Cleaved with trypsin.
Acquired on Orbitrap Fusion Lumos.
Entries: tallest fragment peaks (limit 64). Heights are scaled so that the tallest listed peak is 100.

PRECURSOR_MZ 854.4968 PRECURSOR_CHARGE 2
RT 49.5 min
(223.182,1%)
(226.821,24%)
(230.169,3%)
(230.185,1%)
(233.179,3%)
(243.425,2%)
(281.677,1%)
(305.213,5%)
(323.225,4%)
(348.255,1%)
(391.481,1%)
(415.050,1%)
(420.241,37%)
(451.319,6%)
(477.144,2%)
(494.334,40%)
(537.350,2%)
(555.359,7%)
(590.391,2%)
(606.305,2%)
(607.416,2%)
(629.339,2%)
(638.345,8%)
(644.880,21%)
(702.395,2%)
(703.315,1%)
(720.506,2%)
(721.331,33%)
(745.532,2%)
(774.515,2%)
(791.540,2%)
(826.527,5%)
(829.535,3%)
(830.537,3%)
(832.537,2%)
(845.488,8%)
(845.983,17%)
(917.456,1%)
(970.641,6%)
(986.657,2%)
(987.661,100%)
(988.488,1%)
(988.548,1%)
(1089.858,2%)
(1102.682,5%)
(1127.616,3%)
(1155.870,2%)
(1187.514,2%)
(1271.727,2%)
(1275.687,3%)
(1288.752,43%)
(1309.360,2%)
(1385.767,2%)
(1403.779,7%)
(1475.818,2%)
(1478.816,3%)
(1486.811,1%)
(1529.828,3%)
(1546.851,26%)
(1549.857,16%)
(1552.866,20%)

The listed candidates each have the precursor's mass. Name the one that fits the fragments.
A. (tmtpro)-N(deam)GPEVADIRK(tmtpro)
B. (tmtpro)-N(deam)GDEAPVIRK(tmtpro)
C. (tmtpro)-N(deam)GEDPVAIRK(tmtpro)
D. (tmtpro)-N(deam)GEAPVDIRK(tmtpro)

Choice C, (tmtpro)-N(deam)GEDPVAIRK(tmtpro).

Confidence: very high
Peak identities: 305.213 is intact tag | 420.241 is b1 | 451.319 is y1 | 494.334 is y6²⁺ | 537.350 is PVAIR internal | 590.391 is y2-NH3 | 606.305 is b3 | 607.416 is y2 | 629.339 is b9²⁺ | 644.880 is y9²⁺ | 703.315 is b4-H2O | 720.506 is y3 | 721.331 is b4 | 774.515 is y4-NH3 | 791.540 is y4 | 845.488 is precursor-H2O²⁺ | 845.983 is precursor-NH3²⁺ | 917.456 is b6 | 970.641 is y6-NH3 | 987.661 is y6 | 988.488 is b7 | 1102.682 is y7 | 1271.727 is y9-NH3 | 1288.752 is y9